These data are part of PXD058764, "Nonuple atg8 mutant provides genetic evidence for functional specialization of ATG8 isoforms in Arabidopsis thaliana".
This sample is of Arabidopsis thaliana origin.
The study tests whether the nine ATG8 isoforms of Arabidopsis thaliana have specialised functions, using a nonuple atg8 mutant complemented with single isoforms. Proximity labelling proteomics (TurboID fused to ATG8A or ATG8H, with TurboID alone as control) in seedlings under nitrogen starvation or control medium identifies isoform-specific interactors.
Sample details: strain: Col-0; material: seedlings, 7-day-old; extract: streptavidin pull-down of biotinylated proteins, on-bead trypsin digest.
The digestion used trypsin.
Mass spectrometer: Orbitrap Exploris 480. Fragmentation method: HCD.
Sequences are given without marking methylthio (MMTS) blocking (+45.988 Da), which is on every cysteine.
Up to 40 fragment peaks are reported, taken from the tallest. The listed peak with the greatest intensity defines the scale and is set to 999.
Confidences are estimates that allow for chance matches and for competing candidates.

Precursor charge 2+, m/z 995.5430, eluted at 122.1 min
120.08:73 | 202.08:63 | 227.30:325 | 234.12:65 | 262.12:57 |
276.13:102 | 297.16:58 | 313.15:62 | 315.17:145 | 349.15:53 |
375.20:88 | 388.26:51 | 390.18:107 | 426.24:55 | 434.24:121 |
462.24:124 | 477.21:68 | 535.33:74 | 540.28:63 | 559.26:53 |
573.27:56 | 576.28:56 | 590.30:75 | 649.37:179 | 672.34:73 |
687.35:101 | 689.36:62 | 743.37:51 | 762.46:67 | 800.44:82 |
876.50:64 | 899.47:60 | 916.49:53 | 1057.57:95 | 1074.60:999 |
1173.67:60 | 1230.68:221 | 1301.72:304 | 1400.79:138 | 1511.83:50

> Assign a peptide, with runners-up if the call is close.
LSNFQVAGVPTNINFLQK 99%

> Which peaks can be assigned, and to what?
1074.60	y(9)
1301.72	y(12)
1230.68	y(11)
649.37	y(5)
315.17	b(3)
1400.79	y(13)
462.24	b(4)
434.24	a(4)
390.18	internal NFQ
276.13	internal FQ
687.35	internal PTNINF
1057.57	y(9)-NH3
375.20	internal FQV
590.30	b(5)
535.33	y(4)
672.34	b(6)-NH3
120.08	imm F
477.21	internal SNFQ
762.46	y(6)
234.12	internal NF-CO
876.50	y(7)
202.08	internal SN
540.28	internal PTNIN
313.15	internal PTN
689.36	b(6)
1173.67	y(10)
899.47	b(9)-NH3
297.16	b(3)-H2O
262.12	internal NF
573.27	b(5)-NH3
426.24	internal PTNI
349.15	internal SNF
916.49	b(9)
388.26	y(3)
743.37	b(7)-NH3
1511.83	y(14)-NH3